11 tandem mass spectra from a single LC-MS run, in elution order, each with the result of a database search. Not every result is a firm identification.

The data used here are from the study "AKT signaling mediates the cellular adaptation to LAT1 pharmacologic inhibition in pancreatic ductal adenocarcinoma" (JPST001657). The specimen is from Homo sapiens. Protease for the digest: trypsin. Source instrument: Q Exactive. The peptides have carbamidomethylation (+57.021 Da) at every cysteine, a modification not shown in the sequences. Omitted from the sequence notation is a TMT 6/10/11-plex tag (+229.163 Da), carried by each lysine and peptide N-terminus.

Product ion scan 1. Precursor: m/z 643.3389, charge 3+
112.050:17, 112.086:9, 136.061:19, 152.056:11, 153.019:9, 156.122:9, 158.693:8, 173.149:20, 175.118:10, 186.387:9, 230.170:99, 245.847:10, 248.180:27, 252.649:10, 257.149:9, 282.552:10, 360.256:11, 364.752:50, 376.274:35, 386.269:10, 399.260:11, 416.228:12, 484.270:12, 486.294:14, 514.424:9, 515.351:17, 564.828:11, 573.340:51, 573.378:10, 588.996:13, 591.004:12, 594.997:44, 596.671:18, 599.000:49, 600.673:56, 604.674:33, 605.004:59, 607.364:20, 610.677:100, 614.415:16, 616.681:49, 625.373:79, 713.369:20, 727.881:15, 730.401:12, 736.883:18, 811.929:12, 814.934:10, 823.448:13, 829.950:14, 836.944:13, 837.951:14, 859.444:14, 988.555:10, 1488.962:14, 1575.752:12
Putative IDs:
1. RNTEESSS[+79.9663]PVRK | 90%
Annotated peaks: R-NH3 immonium at 112.086 | whole tag at 230.170 | y4++ at 364.752 | y1 at 376.274 | b1 at 386.269 | y5-H3PO4++ at 399.260 | y7-H3PO4++ at 486.294 | y2-NH3 at 515.351 | parent-H3PO4+++ at 610.677 | y3-NH3 at 614.415 | b4-NH3 at 713.369 | b11-H3PO4++ at 727.881 | b4 at 730.401 | b5 at 859.444

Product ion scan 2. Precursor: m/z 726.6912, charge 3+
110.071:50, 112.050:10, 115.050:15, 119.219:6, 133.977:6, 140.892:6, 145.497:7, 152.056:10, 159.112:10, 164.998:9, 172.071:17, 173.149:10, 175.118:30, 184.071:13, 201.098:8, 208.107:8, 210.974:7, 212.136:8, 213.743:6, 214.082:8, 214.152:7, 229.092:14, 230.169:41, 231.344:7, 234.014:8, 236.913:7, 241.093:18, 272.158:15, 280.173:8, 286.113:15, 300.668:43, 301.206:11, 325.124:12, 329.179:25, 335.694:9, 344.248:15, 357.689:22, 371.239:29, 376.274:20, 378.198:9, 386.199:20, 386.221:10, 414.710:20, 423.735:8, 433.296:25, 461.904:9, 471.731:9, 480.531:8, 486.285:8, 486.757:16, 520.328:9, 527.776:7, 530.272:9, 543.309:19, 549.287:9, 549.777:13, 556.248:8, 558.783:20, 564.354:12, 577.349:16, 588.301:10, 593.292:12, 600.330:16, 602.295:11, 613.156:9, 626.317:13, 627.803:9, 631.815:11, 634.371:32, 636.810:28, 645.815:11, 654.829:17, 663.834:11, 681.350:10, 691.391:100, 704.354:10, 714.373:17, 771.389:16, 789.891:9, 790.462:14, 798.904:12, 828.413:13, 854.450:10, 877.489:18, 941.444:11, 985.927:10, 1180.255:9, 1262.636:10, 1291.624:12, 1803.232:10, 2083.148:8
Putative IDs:
1. RTNS[+79.9663]TGGSSGSSVGGGSGK | 55%
2. RTNSTGGS[+79.9663]SGSSVGGGSGK | 20%
3. RT[+79.9663]NSTGGSSGSSVGGGSGK | 15%
4. RTNST[+79.9663]GGSSGSSVGGGSGK | 5%
The fragments leave the site open.
Annotated peaks, taking the likeliest candidate: internal-GGG at 172.071 | whole tag at 230.169 | y4-H2O++ at 280.173 | b4-H3PO4++ at 335.694 | y1 at 376.274 | b5-H3PO4++ at 386.221 | y2 at 433.296 | b8-H3PO4++ at 486.757 | y3 at 520.328 | b9-H3PO4++ at 530.272 | b10-H3PO4++ at 558.783 | y4 at 577.349 | b11-H3PO4++ at 602.295 | y5 at 634.371 | b12-H3PO4++ at 645.815 | y6 at 691.391 | y7 at 790.462 | y8 at 877.489

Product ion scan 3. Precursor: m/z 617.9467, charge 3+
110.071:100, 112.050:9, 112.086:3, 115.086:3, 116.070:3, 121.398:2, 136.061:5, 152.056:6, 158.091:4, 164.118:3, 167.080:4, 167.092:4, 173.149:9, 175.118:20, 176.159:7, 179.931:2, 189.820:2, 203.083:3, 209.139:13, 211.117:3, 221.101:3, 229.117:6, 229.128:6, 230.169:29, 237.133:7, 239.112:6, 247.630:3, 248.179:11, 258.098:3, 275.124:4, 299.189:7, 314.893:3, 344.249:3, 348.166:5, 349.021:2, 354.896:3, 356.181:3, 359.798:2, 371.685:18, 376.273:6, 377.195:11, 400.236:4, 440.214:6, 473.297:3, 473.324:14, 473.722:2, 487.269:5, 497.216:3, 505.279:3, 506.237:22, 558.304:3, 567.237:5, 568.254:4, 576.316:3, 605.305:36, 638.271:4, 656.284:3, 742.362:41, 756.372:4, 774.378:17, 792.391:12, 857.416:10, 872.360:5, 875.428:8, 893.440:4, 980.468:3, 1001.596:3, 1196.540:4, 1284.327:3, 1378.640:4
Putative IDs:
1. S[+79.9663]TSATDTHHVEMAR | 85%
2. ST[+79.9663]SATDTHHVEMAR | 10%
The fragments leave the site open.
Annotated peaks, taking the likeliest candidate: H immonium at 110.071 | R-NH3 immonium at 112.086 | y1-NH3 at 158.091 | y1 at 175.118 | internal-MA at 203.083 | internal-HV-CO at 209.139 | internal-TH-CO at 211.117 | internal-TH-H2O at 221.101 | internal-VE at 229.117 | y2-NH3 at 229.128 | whole tag at 230.169 | internal-HV at 237.133 | internal-TH at 239.112 | internal-HH at 275.124 | y6++ at 371.685 | y3 at 377.195 | b2-H3PO4 at 400.236 | y7++ at 440.214 | b3-H3PO4 at 487.269 | internal-HVEM at 497.216 | y4 at 506.237 | b4-H3PO4 at 558.304 | b3-H2O at 567.237 | y5 at 605.305 | b4-H2O at 638.271 | b4 at 656.284 | y6 at 742.362 | b6-H3PO4 at 774.378 | b6 at 872.360 | b7-H3PO4 at 875.428 | y8 at 980.468 | y10 at 1196.540

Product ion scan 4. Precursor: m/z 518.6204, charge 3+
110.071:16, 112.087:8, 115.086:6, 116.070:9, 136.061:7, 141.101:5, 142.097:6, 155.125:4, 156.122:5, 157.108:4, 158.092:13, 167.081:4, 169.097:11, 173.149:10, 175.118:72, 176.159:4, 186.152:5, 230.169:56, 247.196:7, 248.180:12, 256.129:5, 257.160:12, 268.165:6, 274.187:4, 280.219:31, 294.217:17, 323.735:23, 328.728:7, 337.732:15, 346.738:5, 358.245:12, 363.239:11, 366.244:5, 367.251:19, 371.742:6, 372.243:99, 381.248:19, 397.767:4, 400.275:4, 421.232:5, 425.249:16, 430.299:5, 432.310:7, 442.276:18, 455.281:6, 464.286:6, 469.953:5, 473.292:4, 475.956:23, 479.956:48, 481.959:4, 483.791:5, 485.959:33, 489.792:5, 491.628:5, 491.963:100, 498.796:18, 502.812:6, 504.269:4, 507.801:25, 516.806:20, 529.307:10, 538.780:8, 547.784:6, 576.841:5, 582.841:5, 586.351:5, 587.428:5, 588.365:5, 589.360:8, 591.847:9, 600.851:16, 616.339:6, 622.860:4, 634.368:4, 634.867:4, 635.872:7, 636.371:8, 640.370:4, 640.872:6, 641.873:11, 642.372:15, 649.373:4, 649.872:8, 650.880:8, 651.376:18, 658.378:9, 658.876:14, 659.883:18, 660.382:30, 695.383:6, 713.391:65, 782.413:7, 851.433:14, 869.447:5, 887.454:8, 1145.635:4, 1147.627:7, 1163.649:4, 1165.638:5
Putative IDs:
1. KSS[+79.9663]PSSPAVR | 98%
Annotated peaks: R-NH3 immonium at 112.087 | y1-H2O at 157.108 | y1-NH3 at 158.092 | y1 at 175.118 | whole tag at 230.169 | internal-SPA at 256.129 | y2-NH3 at 257.160 | internal-PAV at 268.165 | y2 at 274.187 | b1++ at 294.217 | b2-H2O++ at 328.728 | b2++ at 337.732 | b3-H3PO4++ at 372.243 | b3++ at 421.232 | y4-NH3 at 425.249 | y4 at 442.276 | b5-H3PO4++ at 464.286 | parent-H3PO4+++ at 485.959 | b5-H2O++ at 504.269 | b6-H3PO4++ at 507.801 | y5 at 529.307 | b6-H2O++ at 547.784 | b1 at 587.428 | b8-H3PO4++ at 591.847 | y6 at 616.339 | y7-H2O at 695.383 | y7 at 713.391 | y8-H3PO4 at 782.413 | y9-H3PO4 at 869.447

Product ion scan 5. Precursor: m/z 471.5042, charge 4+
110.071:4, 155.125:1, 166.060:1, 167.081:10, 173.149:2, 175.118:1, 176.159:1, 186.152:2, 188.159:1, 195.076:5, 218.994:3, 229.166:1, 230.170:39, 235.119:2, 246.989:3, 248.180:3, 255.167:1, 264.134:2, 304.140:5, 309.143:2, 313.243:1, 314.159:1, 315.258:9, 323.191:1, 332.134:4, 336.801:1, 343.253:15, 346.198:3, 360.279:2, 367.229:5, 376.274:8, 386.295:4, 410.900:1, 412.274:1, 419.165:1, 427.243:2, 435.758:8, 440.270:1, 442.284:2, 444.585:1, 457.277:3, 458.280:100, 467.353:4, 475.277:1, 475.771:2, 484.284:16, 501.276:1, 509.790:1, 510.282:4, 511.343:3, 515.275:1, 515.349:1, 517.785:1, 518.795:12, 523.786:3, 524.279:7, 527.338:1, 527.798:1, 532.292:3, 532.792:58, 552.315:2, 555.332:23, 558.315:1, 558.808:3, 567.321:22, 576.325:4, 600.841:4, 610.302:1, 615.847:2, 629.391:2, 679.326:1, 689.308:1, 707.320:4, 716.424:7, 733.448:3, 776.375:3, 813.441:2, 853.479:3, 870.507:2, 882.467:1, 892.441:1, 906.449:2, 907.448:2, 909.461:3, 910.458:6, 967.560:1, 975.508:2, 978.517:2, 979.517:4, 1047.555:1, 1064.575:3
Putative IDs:
1. LDPPPS[+79.9663]PHSNRK | 99%
Annotated peaks: H immonium at 110.071 | whole tag at 230.170 | internal-PH at 235.119 | a1 at 315.258 | y6+++ at 323.191 | b1 at 343.253 | y4++ at 367.229 | y1 at 376.274 | y5-NH3++ at 427.243 | y5++ at 435.758 | b2-H2O at 440.270 | b2 at 458.280 | y6-H2O++ at 475.277 | y6-NH3++ at 475.771 | y6++ at 484.284 | y2-NH3 at 515.349 | y7-H3PO4++ at 518.795 | a3 at 527.338 | b3 at 555.332 | y8-H3PO4++ at 567.321 | y9-H3PO4++ at 615.847 | y3-NH3 at 629.391 | y4-NH3 at 716.424 | y4 at 733.448 | y5-NH3 at 853.479 | y5 at 870.507 | y6 at 967.560

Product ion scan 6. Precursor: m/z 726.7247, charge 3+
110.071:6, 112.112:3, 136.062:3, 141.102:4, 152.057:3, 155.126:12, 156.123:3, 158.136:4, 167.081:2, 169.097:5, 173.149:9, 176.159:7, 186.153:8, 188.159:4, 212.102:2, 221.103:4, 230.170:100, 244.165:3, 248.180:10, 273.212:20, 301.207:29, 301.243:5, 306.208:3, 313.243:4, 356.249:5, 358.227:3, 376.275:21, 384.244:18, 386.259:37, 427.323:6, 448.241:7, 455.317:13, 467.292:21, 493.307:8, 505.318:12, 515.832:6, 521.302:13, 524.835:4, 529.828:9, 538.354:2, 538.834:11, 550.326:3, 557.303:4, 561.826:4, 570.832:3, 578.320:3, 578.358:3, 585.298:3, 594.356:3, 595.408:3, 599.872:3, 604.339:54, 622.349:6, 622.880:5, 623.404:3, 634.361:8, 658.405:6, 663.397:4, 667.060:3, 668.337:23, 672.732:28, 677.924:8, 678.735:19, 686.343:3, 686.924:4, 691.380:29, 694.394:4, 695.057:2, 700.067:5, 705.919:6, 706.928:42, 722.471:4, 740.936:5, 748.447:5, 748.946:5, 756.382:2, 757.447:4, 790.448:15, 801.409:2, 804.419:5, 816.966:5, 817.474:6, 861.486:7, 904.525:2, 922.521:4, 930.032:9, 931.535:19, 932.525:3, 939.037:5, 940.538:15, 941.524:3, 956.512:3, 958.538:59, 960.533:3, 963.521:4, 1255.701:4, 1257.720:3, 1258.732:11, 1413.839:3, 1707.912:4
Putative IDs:
1. AM[+15.9949]HT[+79.9663]PKPAVGEEK | 99%
Annotated peaks: H immonium at 110.071 | whole tag at 230.170 | a1 at 273.212 | b1 at 301.207 | y1 at 376.275 | b2-CH4SO at 384.244 | b2 at 448.241 | y2 at 505.318 | b3-CH4SO at 521.302 | a3 at 557.303 | b6-H3PO4++ at 561.826 | b3 at 585.298 | internal-PKPA at 623.404 | y3 at 634.361 | y8++ at 658.405 | b4-H3PO4 at 668.337 | b8-NH3++ at 686.343 | y4 at 691.380 | y9++ at 706.928 | internal-PKPAV at 722.471 | y10-H3PO4++ at 748.447 | y10-H3PO4++ iso1 at 748.946 | y5 at 790.448 | y6 at 861.486 | y7 at 958.538

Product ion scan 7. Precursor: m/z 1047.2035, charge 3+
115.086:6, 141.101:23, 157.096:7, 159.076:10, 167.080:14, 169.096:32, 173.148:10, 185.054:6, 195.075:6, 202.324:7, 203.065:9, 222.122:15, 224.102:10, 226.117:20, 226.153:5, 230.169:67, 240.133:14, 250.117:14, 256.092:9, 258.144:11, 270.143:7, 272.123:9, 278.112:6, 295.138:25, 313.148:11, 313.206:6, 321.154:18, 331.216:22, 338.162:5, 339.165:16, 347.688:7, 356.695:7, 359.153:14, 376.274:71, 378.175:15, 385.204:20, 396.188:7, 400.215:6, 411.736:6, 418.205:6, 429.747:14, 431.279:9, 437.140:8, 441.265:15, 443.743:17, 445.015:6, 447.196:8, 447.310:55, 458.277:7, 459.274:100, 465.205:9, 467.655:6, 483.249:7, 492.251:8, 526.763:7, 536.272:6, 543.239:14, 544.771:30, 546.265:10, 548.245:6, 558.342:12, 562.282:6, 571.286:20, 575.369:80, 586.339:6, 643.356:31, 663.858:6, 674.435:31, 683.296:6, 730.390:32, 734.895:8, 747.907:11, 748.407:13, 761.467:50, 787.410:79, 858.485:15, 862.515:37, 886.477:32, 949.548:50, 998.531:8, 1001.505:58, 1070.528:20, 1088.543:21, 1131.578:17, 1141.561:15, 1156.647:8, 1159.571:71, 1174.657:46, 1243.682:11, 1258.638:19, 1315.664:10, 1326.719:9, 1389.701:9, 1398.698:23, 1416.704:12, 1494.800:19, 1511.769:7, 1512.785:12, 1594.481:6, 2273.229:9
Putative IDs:
1. TQPSSGVDSAVGTLPATS[+79.9663]PQSTSVQAK | 95%
Annotated peaks: internal-PA-CO at 141.101 | internal-GV at 157.096 | internal-SA at 159.076 | internal-PA at 169.096 | internal-DS-H2O at 185.054 | internal-DS at 203.065 | internal-QP at 226.117 | whole tag at 230.169 | internal-SAV-H2O at 240.133 | internal-SAV at 258.144 | internal-PAT at 270.143 | internal-PSS at 272.123 | internal-QPS-H2O at 295.138 | internal-QPS at 313.148 | b1 at 331.216 | internal-SGVD at 359.153 | y1 at 376.274 | a2 at 431.279 | internal-PATS[+79.9663] at 437.140 | b2-H2O at 441.265 | y2 at 447.310 | b2 at 459.274 | internal-PSSGVD at 543.239 | y3-NH3 at 558.342 | y3 at 575.369 | b4 at 643.356 | y4 at 674.435 | b5 at 730.390 | y5 at 761.467 | b6 at 787.410 | a7 at 858.485 | y6 at 862.515 | b7 at 886.477 | y7 at 949.548 | b8 at 1001.505 | b9-H2O at 1070.528 | b9 at 1088.543 | a10 at 1131.578 | b10-H2O at 1141.561 | y9-H2O at 1156.647 | b10 at 1159.571 | y9 at 1174.657 | y10-H3PO4 at 1243.682 | b11 at 1258.638 | b12 at 1315.664 | b13-H2O at 1398.698 | b13 at 1416.704 | b14-H2O at 1511.769 | b14-H2O iso1 at 1512.785

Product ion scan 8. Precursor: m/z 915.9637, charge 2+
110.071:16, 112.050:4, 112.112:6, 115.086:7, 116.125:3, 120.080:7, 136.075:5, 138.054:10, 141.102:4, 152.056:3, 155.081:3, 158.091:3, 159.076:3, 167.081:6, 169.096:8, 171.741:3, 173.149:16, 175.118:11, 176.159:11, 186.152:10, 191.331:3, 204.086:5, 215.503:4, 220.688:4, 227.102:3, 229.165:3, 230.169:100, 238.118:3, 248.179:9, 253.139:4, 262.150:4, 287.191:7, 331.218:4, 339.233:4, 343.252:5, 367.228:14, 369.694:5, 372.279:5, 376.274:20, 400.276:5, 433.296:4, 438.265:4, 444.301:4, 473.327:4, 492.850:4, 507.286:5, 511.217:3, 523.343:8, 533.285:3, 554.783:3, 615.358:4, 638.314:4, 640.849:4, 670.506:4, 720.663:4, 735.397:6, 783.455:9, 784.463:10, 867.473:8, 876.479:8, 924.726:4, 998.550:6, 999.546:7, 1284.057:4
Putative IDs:
1. HAS[+79.9663]LDGASPYFK | 98%
Annotated peaks: H immonium at 110.071 | F immonium at 120.080 | Y immonium at 136.075 | whole tag at 230.169 | a1 at 339.233 | b1 at 367.228 | y1 at 376.274 | b2 at 438.265 | b3-H3PO4 at 507.286 | y2 at 523.343 | b5-H3PO4 at 735.397 | y4 at 783.455 | y7 at 998.550 | y7 iso1 at 999.546

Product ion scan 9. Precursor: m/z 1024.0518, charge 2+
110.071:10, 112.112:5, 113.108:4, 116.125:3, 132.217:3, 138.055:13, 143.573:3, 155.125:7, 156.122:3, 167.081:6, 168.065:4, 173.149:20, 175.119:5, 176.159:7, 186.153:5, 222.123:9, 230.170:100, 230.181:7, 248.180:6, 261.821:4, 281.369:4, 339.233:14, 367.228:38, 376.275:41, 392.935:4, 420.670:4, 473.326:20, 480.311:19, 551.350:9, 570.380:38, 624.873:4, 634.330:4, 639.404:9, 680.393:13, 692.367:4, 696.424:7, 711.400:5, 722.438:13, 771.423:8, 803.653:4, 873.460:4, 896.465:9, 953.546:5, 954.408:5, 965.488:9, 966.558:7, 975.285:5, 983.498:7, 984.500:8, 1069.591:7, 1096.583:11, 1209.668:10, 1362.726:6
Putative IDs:
1. HLAESESLLTS[+79.9663]PPK | 95%
2. HLAESESLLT[+79.9663]SPPK | 5%
The fragments leave the site open.
Annotated peaks, taking the likeliest candidate: H immonium at 110.071 | whole tag at 230.170 | a1 at 339.233 | b1 at 367.228 | y1 at 376.275 | y2 at 473.326 | b2 at 480.311 | b3 at 551.350 | y3 at 570.380 | y4-H3PO4 at 639.404 | b4 at 680.393 | b6 at 896.465 | b7-H2O at 965.488 | b7 at 983.498 | b7 iso1 at 984.500 | b8 at 1096.583 | b9 at 1209.668

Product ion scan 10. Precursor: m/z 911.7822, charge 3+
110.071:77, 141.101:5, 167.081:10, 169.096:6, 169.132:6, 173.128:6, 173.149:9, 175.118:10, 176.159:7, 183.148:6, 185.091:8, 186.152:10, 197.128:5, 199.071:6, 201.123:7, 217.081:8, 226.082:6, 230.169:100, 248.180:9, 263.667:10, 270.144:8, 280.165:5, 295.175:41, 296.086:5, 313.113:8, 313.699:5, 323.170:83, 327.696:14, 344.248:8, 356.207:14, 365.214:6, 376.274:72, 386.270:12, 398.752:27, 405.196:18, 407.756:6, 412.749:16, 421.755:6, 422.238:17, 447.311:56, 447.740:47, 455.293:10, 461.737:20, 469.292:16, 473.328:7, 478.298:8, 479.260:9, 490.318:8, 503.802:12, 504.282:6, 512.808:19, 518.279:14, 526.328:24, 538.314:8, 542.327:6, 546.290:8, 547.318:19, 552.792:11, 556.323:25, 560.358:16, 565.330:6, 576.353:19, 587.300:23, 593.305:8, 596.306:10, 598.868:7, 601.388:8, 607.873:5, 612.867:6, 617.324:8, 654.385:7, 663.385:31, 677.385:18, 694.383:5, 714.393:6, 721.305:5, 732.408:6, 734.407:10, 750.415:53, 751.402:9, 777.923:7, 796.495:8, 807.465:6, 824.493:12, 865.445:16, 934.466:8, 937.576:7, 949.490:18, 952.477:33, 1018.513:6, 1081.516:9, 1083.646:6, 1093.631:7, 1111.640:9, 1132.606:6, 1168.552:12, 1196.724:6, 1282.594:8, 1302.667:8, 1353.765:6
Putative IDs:
1. RAS[+79.9663]QGLLSSIENSESDSSEAK | 99%
Annotated peaks: internal-LS-CO at 173.128 | internal-SE-H2O at 199.071 | internal-LS at 201.123 | internal-SE at 217.081 | whole tag at 230.169 | b3-H3PO4++ at 263.667 | y3-NH3++ at 280.165 | b4-H3PO4++ at 327.696 | b5-H3PO4++ at 356.207 | y1 at 376.274 | b1 at 386.270 | b5++ at 405.196 | b6-H3PO4++ at 412.749 | y2 at 447.311 | b6++ at 461.737 | b7-H3PO4++ at 469.292 | b8-H3PO4++ at 512.808 | b7++ at 518.279 | b3-H3PO4 at 526.328 | b8-H2O++ at 552.792 | b9-H3PO4++ at 556.323 | y3 at 576.353 | a3 at 596.306 | b10-H3PO4++ at 612.867 | b4-H3PO4 at 654.385 | y4 at 663.385 | b11-H3PO4++ at 677.385 | y5-H2O at 732.408 | b12-H3PO4++ at 734.407 | y5 at 750.415 | b13-H3PO4++ at 777.923 | b6-H3PO4 at 824.493 | y6 at 865.445 | y7-H2O at 934.466 | b7-H3PO4 at 937.576 | y7 at 952.477 | y8 at 1081.516 | b9-H3PO4 at 1111.640 | y9 at 1168.552 | y10 at 1282.594 | b11-H3PO4 at 1353.765

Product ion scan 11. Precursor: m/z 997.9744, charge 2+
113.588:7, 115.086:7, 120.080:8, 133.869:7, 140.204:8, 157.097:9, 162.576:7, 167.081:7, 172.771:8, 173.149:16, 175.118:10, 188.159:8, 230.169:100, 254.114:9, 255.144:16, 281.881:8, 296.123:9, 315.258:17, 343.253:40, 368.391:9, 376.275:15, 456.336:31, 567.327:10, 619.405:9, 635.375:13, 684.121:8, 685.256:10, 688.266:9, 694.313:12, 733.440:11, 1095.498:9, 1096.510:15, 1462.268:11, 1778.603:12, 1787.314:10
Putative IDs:
1. LLYNS[+79.9663]PEYEASFPR | 85%
Annotated peaks: F immonium at 120.080 | y1 at 175.118 | whole tag at 230.169 | y2-NH3 at 255.144 | a1 at 315.258 | b1 at 343.253 | b2 at 456.336 | b3 at 619.405 | b4 at 733.440 | y9 at 1095.498